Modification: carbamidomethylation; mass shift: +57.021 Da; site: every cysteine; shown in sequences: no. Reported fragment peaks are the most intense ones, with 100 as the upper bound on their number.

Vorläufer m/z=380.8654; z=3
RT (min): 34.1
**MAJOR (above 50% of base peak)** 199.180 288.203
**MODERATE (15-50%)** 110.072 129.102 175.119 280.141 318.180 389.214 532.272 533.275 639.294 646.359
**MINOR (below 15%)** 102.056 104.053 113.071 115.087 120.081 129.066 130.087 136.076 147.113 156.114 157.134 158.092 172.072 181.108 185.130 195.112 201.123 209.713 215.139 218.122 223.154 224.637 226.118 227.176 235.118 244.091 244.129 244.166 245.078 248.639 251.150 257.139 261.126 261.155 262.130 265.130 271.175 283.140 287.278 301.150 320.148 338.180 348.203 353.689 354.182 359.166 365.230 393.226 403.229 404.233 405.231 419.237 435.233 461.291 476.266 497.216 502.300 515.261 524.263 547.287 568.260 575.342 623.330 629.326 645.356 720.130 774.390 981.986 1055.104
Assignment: AAHLMDLAGNK - 99%
Mods: none | Theoretical neutral mass: 1139.5757 Da | Mass error: -1.2 ppm | Explained intensity: 33% | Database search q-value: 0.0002 | Protein: Acyl-CoA dehydrogenase family member 10 (ACAD10, Q6JQN1) | Neutral mass: 1139.574 Da
Annotation:
imm(M)	104.053
imm(H)	110.072
a2	115.087
y1-H2O	129.102
y1-NH3	130.087
y1	147.113
y4^2	195.112
y2-NH3	244.129
y2	261.155
b3-H2O	262.130
b3	280.141
y3-NH3	301.150
y3	318.180
b6^2	320.148
a4	365.230
y4	389.214
b4	393.226
int HLMD	497.216
y5	502.300
b5	524.263
b6	639.294

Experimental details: The sample derives from Homo sapiens. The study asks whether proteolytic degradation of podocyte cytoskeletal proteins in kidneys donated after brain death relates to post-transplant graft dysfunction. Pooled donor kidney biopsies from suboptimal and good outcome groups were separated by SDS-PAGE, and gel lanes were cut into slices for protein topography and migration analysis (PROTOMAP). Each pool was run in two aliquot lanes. Recorded for this sample: run type: fraction series; material: kidney cortex biopsy, pooled; fraction: gel slice 14. The digest was prepared with trypsin. Spectra from Q Exactive HF.